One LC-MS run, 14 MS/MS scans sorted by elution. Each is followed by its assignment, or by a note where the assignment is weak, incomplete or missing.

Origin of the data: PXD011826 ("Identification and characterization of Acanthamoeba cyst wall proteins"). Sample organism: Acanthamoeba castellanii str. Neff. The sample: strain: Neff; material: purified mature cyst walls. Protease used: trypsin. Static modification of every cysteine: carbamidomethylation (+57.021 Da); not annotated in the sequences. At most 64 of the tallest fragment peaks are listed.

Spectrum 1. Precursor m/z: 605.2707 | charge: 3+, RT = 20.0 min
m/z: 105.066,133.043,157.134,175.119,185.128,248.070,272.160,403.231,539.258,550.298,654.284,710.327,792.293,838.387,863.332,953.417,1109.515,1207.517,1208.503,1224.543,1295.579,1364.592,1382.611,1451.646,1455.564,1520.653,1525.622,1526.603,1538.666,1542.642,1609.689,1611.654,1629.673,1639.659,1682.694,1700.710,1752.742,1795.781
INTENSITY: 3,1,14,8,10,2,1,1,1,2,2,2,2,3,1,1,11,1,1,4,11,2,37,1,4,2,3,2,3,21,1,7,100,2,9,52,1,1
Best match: HFSGLSSETN[+0.9840]VDYSNR (moderate, 65%)
Peak identities: 175.119 y(1)+; 539.258 y(4)+; 654.284 y(5)+; 1525.622 b(14)+; 1639.659 b(15)+

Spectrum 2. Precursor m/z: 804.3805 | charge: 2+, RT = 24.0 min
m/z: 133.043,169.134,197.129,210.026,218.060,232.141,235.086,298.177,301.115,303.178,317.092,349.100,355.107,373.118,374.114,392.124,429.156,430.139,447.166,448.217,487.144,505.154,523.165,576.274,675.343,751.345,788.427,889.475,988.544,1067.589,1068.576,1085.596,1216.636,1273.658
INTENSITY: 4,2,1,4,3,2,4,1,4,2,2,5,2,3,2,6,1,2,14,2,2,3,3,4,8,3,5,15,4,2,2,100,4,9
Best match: SSCGMPVTIVQSEGR (very high, 99%)
Peak identities: 133.043 imm(C(cam)); 169.134 int. PV-CO; 197.129 int. PV; 218.060 int. CG; 232.141 y(2)+; 298.177 int. PVT; 317.092 b(3)-H2O+; 349.100 int. CGM; 374.114 b(4)-H2O+; 392.124 b(4)+; 448.217 y(4)+; 505.154 b(5)-H2O+; 523.165 b(5)+; 576.274 y(5)+; 675.343 y(6)+; 788.427 y(7)+; 889.475 y(8)+; 988.544 y(9)+; 1067.589 y(10)-H2O+; 1068.576 y(10)-NH3+; 1085.596 y(10)+; 1216.636 y(11)+; 1273.658 y(12)+

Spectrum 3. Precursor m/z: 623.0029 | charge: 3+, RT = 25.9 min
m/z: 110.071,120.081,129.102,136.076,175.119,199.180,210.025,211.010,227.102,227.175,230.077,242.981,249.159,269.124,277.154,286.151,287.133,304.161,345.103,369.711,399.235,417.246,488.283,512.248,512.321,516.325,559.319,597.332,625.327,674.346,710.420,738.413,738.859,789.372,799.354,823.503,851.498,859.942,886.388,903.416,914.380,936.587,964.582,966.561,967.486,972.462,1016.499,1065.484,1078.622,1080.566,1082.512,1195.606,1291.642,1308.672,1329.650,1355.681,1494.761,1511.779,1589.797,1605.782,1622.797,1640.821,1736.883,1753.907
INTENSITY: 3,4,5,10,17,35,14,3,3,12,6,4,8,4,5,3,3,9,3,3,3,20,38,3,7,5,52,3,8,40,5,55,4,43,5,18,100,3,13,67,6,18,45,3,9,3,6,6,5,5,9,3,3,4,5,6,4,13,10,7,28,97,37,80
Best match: ILERPELLNDDAAIER (moderate, 75%)
Peak identities: 175.119 y(1)+; 199.180 a(2)+; 227.102 int. PE; 227.175 b(2)+; 230.077 int. ND; 286.151 y(2)-H2O+; 287.133 y(2)-NH3+; 304.161 y(2)+; 345.103 int. NDD; 369.711 b(6)++; 399.235 y(3)-H2O+; 417.246 y(3)+; 488.283 y(4)+; 512.248 int. ERPE; 512.321 b(4)+; 559.319 y(5)+; 597.332 b(10)++; 674.346 y(6)+; 710.420 a(6)+; 738.413 b(6)+; 789.372 y(7)+; 823.503 a(7)+; 851.498 b(7)+; 886.388 y(8)-NH3+; 903.416 y(8)+; 936.587 a(8)+; 964.582 b(8)+; 1016.499 y(9)+; 1078.622 b(9)+; 1291.642 b(11)-NH3+; 1308.672 b(11)+; 1355.681 y(12)+; 1494.761 y(13)-NH3+; 1511.779 y(13)+; 1640.821 y(14)+; 1736.883 y(15)-NH3+; 1753.907 y(15)+

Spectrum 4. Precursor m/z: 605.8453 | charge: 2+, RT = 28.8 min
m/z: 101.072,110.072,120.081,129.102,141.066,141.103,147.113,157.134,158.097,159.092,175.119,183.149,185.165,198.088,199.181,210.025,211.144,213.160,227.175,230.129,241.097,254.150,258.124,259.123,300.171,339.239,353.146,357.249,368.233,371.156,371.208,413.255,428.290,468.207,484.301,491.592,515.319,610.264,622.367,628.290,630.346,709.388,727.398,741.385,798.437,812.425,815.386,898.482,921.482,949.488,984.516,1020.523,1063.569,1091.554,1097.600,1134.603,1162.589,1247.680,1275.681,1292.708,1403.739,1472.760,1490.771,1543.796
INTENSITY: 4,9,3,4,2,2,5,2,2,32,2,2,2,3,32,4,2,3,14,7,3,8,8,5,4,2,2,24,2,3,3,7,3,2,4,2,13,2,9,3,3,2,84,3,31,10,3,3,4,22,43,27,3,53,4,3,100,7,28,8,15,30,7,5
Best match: ILWAPDSAPIK (very high, 99%)
Peak identities: 129.102 y(1)-H2O+; 147.113 y(1)+; 159.092 imm(W); 183.149 int. PI-CO; 199.181 a(2)+; 211.144 int. PI; 227.175 b(2)+; 230.129 int. WA-CO; 258.124 int. WA; 300.171 int. LW; 339.239 y(3)-H2O+; 357.249 y(3)+; 371.156 int. APDS; 371.208 int. LWA; 413.255 b(3)+; 428.290 y(4)+; 468.207 int. PDSAP; 515.319 y(5)+; 630.346 y(6)+; 709.388 y(7)-H2O+; 727.398 y(7)+; 798.437 y(8)+; 984.516 y(9)+; 1097.600 y(10)+

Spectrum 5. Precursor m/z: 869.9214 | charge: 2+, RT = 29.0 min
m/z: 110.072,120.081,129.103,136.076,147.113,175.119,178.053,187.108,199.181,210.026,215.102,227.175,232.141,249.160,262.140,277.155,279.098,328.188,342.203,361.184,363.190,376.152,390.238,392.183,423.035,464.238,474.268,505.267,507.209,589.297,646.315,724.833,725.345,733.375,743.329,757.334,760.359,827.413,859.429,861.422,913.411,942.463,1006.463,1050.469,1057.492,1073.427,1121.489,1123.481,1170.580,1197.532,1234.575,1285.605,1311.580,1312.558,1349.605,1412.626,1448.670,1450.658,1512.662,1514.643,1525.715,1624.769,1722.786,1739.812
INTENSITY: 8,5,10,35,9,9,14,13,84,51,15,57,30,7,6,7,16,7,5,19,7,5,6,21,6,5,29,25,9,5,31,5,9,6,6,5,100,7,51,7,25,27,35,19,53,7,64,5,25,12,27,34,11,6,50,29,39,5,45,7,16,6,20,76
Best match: LIYDLDM[+15.9949]VNGDVE[+14.0157]GR (low, 40%); else LIYDLDM[+15.9949]VNGD[+14.0157]VEGR (very low, 25%)
Localization is not certain.
Peak identities (first sequence): 136.076 imm(Y); 175.119 y(1)+; 187.108 int. DV-CO; 199.181 a(2)+; 215.102 int. DV; 227.175 b(2)+; 232.141 y(2)+; 249.160 int. IY-CO; 277.155 int. IY; 279.098 int. YD; 376.152 int. LDM[+15.9949]; 390.238 b(3)+; 392.183 int. IYD; 474.268 y(4)+; 505.267 b(4)+; 507.209 int. YDLD; 589.297 y(5)+; 646.315 y(6)+; 733.375 b(6)+; 743.329 y(7)-NH3+; 760.359 y(7)+; 859.429 y(8)+; 942.463 y(9)-CH4SO+; 1006.463 y(9)+; 1057.492 y(10)-CH4SO+; 1121.489 y(10)+; 1170.580 y(11)-CH4SO+; 1234.575 y(11)+; 1285.605 y(12)-CH4SO+; 1349.605 y(12)+; 1448.670 y(13)-CH4SO+; 1512.662 y(13)+

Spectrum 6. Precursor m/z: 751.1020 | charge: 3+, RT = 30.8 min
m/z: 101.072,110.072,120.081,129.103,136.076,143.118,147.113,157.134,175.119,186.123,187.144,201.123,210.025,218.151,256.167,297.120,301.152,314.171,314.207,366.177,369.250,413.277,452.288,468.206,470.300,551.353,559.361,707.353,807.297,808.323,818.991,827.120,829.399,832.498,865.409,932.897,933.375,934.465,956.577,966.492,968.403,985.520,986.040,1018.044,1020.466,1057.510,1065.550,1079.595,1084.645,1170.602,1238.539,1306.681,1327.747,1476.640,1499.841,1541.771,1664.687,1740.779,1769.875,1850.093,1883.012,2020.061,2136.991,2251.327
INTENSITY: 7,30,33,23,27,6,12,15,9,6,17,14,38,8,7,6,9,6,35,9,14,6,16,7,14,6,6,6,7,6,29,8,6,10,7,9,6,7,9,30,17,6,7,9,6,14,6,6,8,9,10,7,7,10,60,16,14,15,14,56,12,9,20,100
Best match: VSNVGGVPVLDKQGQLVGIITR selected as M+2 (low, 55%); else VSN[+0.9840]VGGVPVLDKQGQLVGIITR selected as M+1 (very low, 15%)
A deamidated peptide is hard to tell from a heavier isotope of the unmodified one.
Peak identities (first sequence): 101.072 imm(Q); 175.119 y(1)+; 186.123 y(3)-H2O++; 301.152 b(3)+; 559.361 y(5)+; 818.991 y(15)++; 956.577 y(9)+; 1084.645 y(10)+; 1327.747 y(12)+; 1850.093 y(18)+

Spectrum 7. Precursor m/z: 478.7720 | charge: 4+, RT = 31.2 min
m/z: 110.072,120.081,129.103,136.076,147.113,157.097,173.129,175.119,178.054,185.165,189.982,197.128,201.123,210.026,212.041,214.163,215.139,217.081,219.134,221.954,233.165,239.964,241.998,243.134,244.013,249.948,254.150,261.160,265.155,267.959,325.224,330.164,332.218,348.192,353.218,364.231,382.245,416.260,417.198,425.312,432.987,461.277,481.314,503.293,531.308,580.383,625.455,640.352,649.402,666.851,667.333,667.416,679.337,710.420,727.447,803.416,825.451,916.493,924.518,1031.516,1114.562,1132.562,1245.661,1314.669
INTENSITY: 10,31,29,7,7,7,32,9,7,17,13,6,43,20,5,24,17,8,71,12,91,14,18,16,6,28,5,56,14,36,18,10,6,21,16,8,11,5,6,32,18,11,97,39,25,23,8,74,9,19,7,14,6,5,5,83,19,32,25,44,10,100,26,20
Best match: KPVGVVSLTDICHSLQR selected as M+3 (high, 90%)
Peak identities: 110.072 imm(H); 175.119 y(1)+; 254.150 int. PVG; 325.224 b(3)+; 330.164 int. LTD; 353.218 int. PVGV; 364.231 b(4)-H2O+; 382.245 b(4)+; 416.260 y(3)+; 417.198 int. SLTD; 481.314 b(5)+; 503.293 y(4)+; 580.383 b(6)+; 640.352 y(5)+; 649.402 b(7)-H2O+; 667.416 b(7)+

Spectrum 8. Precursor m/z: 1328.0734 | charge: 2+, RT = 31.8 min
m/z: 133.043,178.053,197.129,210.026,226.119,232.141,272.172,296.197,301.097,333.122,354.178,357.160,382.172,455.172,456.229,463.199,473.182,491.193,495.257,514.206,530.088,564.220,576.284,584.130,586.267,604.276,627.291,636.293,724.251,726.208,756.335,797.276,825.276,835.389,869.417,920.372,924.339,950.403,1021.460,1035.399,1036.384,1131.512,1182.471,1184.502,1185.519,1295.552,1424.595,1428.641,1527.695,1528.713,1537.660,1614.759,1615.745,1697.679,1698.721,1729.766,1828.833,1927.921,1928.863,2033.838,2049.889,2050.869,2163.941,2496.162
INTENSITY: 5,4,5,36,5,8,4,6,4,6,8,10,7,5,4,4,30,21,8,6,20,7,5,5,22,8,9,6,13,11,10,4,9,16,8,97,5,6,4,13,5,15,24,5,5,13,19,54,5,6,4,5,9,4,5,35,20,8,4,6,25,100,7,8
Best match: GTCTAIPQQCIEIFDPVCGCDGR selected as M+1 (very high, 99%)
Peak identities: 133.043 imm(C(cam)); 197.129 int. PV; 226.119 int. PQ; 232.141 y(2)+; 301.097 b(3)-H2O+; 333.122 int. CTA; 354.178 int. PQQ; 357.160 int. PVC; 463.199 a(5)+; 473.182 b(5)-H2O+; 491.193 b(5)+; 514.206 int. PQQC; 564.220 y(5)+; 576.284 a(6)+; 586.267 b(6)-H2O+; 604.276 b(6)+; 627.291 int. PQQCI; 724.251 y(6)+; 756.335 int. PQQCIE; 920.372 y(8)+; 1035.399 y(9)+; 1182.471 y(10)+; 1295.552 y(11)+; 1424.595 y(12)+; 2033.838 y(17)-NH3+; 2050.869 y(17)+

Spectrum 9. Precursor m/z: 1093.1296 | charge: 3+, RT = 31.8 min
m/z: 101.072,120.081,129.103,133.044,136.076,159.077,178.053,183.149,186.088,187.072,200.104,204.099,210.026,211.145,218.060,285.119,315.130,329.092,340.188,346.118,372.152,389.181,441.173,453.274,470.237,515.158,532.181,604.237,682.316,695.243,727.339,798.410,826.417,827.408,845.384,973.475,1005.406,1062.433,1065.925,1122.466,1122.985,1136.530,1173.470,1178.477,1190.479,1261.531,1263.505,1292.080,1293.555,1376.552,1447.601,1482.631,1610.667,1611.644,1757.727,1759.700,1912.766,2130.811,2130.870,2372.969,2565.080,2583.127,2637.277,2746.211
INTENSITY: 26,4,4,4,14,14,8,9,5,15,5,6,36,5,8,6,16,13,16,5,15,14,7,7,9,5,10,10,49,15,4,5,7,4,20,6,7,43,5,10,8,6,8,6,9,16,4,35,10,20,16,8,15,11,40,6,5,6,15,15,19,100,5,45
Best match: DAQGCYPIELGCGVFYADAQGCYPDEHGK (moderate, 75%)
Peak identities: 101.072 imm(Q); 120.081 imm(F); 129.103 y(1)-H2O+; 133.044 imm(C(cam)); 136.076 imm(Y); 159.077 a(2)+; 183.149 int. PI-CO; 186.088 int. QG; 187.072 b(2)+; 200.104 int. AQ; 211.145 int. PI; 218.060 int. GC; 315.130 b(3)+; 340.188 int. PIE; 346.118 int. QGC; 372.152 b(4)+; 453.274 int. PIEL; 470.237 y(4)+; 515.158 b(5)-NH3+; 532.181 b(5)+; 682.316 y(6)+; 695.243 b(6)+; 845.384 y(7)+; 1005.406 y(8)+; 1062.433 y(9)+; 1065.925 y(19)++; 1122.466 y(20)++; 1173.470 y(10)-NH3+; 1178.477 y(21)-NH3++; 1190.479 y(10)+; 1261.531 y(11)+; 1292.080 y(23)++; 1376.552 y(12)+; 1447.601 y(13)+; 1610.667 y(14)+; 1757.727 y(15)+; 2130.870 y(19)+; 2372.969 y(21)+; 2565.080 y(23)-H2O+; 2583.127 y(23)+; 2746.211 y(24)+

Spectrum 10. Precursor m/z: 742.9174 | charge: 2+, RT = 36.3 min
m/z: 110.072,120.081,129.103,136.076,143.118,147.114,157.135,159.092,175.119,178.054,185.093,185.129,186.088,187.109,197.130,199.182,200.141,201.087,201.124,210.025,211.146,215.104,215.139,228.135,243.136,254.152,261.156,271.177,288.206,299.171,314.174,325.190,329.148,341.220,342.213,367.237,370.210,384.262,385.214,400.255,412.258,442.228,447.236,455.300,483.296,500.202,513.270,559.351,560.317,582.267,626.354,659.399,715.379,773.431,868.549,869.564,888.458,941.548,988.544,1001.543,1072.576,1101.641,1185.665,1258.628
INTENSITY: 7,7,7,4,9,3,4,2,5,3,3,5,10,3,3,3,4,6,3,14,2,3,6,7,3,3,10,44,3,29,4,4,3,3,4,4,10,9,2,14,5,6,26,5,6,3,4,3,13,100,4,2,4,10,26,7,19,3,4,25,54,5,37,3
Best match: AGGIIAIDNVLWGGK selected as M+1 (very high, 99%)
Peak identities: 129.103 y(1)-H2O+; 147.114 y(1)+; 159.092 imm(W); 186.088 b(3)+; 187.109 y(2)-NH3+; 228.135 int. GGI; 261.156 y(3)+; 271.177 a(4)+; 299.171 b(4)+; 329.148 int. DNV; 341.220 int. GGII; 384.262 a(5)+; 412.258 b(5)+; 442.228 int. IDNV; 447.236 y(4)+; 455.300 a(6)+; 483.296 b(6)+; 560.317 y(5)+; 773.431 y(7)+; 888.458 y(8)+; 1001.543 y(9)+; 1072.576 y(10)+; 1185.665 y(11)+

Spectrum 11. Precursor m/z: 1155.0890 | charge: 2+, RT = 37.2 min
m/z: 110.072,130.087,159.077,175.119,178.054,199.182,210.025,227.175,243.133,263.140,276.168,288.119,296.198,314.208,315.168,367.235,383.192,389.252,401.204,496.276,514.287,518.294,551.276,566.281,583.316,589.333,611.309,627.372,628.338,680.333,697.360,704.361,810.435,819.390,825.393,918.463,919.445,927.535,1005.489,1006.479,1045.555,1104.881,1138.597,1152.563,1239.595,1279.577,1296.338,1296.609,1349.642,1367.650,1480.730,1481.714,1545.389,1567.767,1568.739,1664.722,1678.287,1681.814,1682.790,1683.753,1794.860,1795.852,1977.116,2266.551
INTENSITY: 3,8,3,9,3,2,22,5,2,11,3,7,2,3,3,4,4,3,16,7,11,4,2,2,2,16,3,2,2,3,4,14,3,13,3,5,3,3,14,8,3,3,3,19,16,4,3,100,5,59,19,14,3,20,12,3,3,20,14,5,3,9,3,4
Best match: LLSAELNSLAGSFSVDDAELTR selected as M+1 (very high, 99%)
Peak identities: 159.077 int. SA; 175.119 y(1)+; 199.182 a(2)+; 227.175 b(2)+; 243.133 int. EL; 276.168 y(2)+; 288.119 int. SAE; 296.198 b(3)-H2O+; 314.208 b(3)+; 315.168 int. LNS; 367.235 b(4)-H2O+; 389.252 y(3)+; 401.204 int. LSAE; 496.276 b(5)-H2O+; 514.287 b(5)+; 518.294 y(4)+; 589.333 y(5)+; 627.372 b(6)+; 704.361 y(6)+; 810.435 b(8)-H2O+; 819.390 y(7)+; 918.463 y(8)+; 1005.489 y(9)+; 1138.597 b(12)-H2O+; 1152.563 y(10)+; 1239.595 y(11)+; 1279.577 y(12)-NH3+; 1296.609 y(12)+; 1349.642 y(13)-H2O+; 1367.650 y(13)+; 1480.730 y(14)+; 1567.767 y(15)+; 1681.814 y(16)+

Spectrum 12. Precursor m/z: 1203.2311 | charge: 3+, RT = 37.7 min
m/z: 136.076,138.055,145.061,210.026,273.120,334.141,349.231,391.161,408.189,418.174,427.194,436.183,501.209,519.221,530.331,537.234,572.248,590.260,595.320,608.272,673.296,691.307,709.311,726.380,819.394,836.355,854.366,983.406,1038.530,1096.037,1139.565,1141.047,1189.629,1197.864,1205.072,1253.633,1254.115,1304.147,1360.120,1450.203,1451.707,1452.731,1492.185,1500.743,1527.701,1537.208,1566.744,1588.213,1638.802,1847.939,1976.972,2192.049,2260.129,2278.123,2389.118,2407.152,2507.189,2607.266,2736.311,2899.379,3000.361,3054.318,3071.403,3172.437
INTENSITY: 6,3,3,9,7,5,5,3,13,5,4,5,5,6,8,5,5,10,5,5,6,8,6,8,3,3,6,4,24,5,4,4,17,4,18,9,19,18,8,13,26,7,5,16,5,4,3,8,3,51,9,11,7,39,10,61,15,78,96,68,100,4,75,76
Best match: none found

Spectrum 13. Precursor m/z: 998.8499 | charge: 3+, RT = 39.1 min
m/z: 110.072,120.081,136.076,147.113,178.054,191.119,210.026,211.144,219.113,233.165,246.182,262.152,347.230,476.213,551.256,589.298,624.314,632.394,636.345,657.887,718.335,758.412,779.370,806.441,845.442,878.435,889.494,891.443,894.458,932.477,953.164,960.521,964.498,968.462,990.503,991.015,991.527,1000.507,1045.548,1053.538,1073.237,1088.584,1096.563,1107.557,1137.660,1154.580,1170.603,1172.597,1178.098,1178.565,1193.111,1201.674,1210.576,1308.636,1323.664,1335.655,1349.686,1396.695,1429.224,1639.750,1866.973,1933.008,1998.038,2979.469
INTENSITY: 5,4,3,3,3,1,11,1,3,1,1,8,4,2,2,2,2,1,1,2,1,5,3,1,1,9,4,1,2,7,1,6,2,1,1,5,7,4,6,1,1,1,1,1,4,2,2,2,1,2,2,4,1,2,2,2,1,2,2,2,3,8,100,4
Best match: AFADALEATPLALAENSGYQAQETLATVK selected as M+1 (moderate, 80%); else AFADALEATPLALAEN[+0.9840]SGYQAQETLATVK (very low, 5%)
A deamidated peptide is hard to tell from a heavier isotope of the unmodified one.
Peak identities (first sequence): 120.081 imm(F); 136.076 imm(Y); 147.113 y(1)+; 191.119 a(2)+; 219.113 b(2)+; 246.182 y(2)+; 262.152 a(3)+; 347.230 y(3)+; 476.213 b(5)+; 589.298 b(6)+; 632.394 y(6)+; 718.335 b(7)+; 889.494 y(8)+; 960.521 y(9)+; 1088.584 y(10)+

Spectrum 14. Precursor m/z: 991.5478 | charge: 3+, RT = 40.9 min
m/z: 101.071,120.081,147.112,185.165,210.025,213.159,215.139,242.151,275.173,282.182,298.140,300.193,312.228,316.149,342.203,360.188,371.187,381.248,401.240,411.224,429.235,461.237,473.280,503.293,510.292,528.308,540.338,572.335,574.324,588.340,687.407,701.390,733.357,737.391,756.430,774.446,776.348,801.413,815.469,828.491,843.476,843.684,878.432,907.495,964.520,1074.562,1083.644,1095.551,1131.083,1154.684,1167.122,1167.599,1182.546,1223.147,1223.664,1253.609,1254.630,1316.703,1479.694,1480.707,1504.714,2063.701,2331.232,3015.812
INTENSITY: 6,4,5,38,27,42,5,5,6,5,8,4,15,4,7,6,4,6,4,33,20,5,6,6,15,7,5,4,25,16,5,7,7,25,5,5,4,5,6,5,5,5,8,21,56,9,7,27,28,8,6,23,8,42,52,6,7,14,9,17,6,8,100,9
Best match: LVESVLANDQAQLADLHAALAALQQIQK selected as M+1 (low, 60%); else LVESVLAN[+0.9840]DQAQLADLHAALAALQQIQK (very low, 20%); else LVESVLANDQAQ[+0.9840]LADLHAALAALQQIQK (very low, 5%); else LVESVLANDQ[+0.9840]AQLADLHAALAALQQIQK (very low, 5%)
A deamidated peptide is hard to tell from a heavier isotope of the unmodified one.
Peak identities (first sequence): 101.071 imm(Q); 147.112 y(1)+; 185.165 a(2)+; 213.159 b(2)+; 275.173 y(2)+; 282.182 int. SVL-H2O; 298.140 int. VES-H2O; 300.193 int. SVL; 316.149 int. VES; 342.203 b(3)+; 401.240 a(4)+; 411.224 b(4)-H2O+; 429.235 b(4)+; 510.292 b(5)-H2O+; 528.308 b(5)+; 828.491 y(7)+; 843.476 y(16)-H2O++; 1083.644 y(10)+; 1154.684 y(11)+; 2331.232 y(22)+